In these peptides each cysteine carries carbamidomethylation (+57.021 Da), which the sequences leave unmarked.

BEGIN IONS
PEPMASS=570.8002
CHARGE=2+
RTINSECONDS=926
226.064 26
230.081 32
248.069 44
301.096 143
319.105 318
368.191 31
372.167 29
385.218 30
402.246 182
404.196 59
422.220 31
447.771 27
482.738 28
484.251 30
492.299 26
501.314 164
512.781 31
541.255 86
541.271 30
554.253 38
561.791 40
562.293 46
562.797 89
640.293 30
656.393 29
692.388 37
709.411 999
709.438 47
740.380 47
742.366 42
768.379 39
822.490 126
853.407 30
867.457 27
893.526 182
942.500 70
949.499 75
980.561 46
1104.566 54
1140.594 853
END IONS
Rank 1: CSAIHAVNLR [99%]
PTMs: only the fixed ones; Molecular formula: C47H81N17O14S; Calculated mass: 1139.5870 Da; Precursor mass error: -1.0 ppm; Intensity explained: 76%; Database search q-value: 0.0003; Source protein: Protein flightless-1 homolog (Flii, Q9JJ28); Protein's organism: Mus musculus; Observed mass: 1139.586 Da; Residues the ladder does not order: H5-A6, L9-R10
Ion assignments:
* 248.07 = b2
* 301.10 = b3-18
* 319.11 = b3
* 385.22 = y3-17
* 402.25 = y3
* 501.31 = y4
* 561.79 = prec-18^2
* 562.29 = prec-17^2
* 640.29 = b6
* 692.39 = y6-17
* 709.41 = y6
* 822.49 = y7
* 853.41 = b8
* 893.53 = y8
* 980.56 = y9
* 1140.59 = prec

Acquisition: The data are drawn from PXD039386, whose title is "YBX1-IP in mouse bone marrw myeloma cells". This one is from Mus musculus. Conditions of this sample: material: bone marrow myeloma cells; treatment: immunoprecipitation with anti-YBX1 antibody; extract: YBX1 immunoprecipitate, in-gel trypsin digest. Digested with trypsin. Tandem mass spectra were obtained on Q Exactive HF by means of CID fragmentation.